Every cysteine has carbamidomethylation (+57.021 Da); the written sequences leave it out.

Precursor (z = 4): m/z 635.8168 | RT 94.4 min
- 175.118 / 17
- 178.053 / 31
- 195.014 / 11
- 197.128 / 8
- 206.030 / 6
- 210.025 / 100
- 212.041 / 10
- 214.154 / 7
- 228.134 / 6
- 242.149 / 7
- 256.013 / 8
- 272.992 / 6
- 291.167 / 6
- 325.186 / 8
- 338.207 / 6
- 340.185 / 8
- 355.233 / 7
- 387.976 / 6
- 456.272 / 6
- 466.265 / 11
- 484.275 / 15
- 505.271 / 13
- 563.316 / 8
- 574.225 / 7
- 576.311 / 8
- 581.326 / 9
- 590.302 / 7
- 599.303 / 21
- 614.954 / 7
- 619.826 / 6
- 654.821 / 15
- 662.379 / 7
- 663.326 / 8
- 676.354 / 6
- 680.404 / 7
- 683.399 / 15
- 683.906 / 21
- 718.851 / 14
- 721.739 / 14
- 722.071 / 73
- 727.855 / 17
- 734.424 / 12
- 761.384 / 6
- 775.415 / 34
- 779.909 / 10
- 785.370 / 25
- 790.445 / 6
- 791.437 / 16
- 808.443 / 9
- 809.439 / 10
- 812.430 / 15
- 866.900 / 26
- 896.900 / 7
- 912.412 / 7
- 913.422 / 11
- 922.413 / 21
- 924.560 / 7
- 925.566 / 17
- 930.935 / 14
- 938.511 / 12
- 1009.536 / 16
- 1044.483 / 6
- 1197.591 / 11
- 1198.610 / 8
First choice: QLIEPVQYDEQGMAFSKSEGKR - high
Modifications: none
Chemical formula: C110H174N30O37S
Monoisotopic mass: 2539.2377 Da
Intensity explained: 44%
Bonds covered: 15 of 21
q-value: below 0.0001
Source protein: Small ribosomal subunit protein uS9m (MRPS9, P82933)
Position in protein: 255-276
Organism: Homo sapiens
Measured neutral mass: 2539.238 Da
Labelled peaks:
  175.118 y1
  197.128 internal PV
  214.154 a2
  228.134 internal VQ
  242.149 b2
  325.186 internal PVQ
  338.207 b3-NH3
  340.185 internal IEP
  355.233 b3
  466.265 b4-H2O
  484.275 b4
  505.271 y9^2
  563.316 b5-H2O
  576.311 y5
  581.326 b5
  590.302 y11-H2O^2
  599.303 y11^2
  654.821 y12-NH3^2
  662.379 b6-H2O
  663.326 y12^2
  680.404 b6
  718.851 y13-H2O^2
  727.855 y13^2
  785.370 y14^2
  790.445 b7-H2O
  791.437 y7
  808.443 b7
  866.900 y15^2
  922.413 y16-NH3^2
  930.935 y16^2
  938.511 y8
  1009.536 y9
  1197.591 y11

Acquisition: Organisms in this study: Homo sapiens and Mus musculus. Digest: trypsin. Instrument: Q Exactive.